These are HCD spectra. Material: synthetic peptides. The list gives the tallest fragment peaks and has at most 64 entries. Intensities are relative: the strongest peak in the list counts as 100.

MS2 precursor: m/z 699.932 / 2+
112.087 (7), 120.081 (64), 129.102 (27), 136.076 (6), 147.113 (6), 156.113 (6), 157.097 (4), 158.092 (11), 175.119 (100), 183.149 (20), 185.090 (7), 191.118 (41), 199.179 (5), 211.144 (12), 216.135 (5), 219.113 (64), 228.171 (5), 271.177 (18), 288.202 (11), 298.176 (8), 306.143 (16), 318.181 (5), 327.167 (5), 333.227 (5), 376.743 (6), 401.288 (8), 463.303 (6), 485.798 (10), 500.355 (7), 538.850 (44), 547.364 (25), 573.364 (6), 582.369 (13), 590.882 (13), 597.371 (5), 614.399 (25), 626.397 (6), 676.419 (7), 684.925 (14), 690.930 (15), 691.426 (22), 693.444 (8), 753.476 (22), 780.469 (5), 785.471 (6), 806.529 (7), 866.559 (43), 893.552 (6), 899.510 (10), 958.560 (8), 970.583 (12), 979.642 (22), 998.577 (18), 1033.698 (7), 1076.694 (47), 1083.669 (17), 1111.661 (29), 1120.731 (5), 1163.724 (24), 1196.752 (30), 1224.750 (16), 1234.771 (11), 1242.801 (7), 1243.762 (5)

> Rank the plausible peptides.
FASPLLRNVIIR (99%)

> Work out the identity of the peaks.
y1 = 175.119, imm(F) = 120.081, b2 = 219.113, y9-NH3 = 1076.694, y9-NH3 2+ = 538.850, y7-NH3 = 866.559, a2 = 191.118, a11 = 1196.752, b10 = 1111.661, y5 = 614.399, y9 2+ = 547.364, y10-NH3 = 1163.724, y6-NH3 = 753.476, precursor-H2O 2+ isotope = 691.426, y8-NH3 = 979.642, PL-CO internal = 183.149, b9 = 998.577, y2-NH3 = 271.177, a10 = 1083.669, b3 = 306.143, b11 = 1224.750, precursor-H2O 2+ = 690.930, y10-NH3 2+ = 582.369, y10 2+ = 590.882, a9 = 970.583, PL internal = 211.144, y1-NH3 = 158.092, y2 = 288.202, y11-NH3 = 1234.771, b8 = 899.510, SPL internal = 298.176, PLLRNV internal = 693.444, y3 = 401.288, SP internal = 185.090, imm(R-NH3) = 112.087, y4 = 500.355, b7 = 785.471, y11 2+ = 626.397, y5-NH3 = 597.371, SP-CO internal = 157.097

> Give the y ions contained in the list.
y1, y2, y3, y4, y5, y9, y10 and y11.